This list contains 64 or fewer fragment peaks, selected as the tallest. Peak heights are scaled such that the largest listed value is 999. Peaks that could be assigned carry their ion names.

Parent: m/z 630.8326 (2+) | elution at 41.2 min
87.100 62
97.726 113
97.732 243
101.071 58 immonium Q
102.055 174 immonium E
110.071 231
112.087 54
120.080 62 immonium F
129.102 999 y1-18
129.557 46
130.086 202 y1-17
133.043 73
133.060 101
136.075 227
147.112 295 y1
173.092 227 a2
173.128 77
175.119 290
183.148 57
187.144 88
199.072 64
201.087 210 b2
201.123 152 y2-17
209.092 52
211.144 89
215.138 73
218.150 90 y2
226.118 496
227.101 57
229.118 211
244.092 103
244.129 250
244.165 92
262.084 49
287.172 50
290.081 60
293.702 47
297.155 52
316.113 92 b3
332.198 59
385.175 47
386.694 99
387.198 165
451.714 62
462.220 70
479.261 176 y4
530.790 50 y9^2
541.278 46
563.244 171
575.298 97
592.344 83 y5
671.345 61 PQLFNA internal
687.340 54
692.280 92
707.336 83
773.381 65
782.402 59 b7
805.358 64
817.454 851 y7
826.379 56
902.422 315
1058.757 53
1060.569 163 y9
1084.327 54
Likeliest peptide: AEDKPQLFNAK (99%)
Chemical formula: C56H89N15O18 | Matched intensity: 44% | Backbone bonds with an ion: 7 of 10 | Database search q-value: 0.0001 | From protein: Protein FAM171B (Fam171b, Q14CH0) | Location: 421-431

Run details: The biological source of the sample is Mus musculus. Cleaved with trypsin. Data were collected with HCD fragmentation on Q Exactive Plus.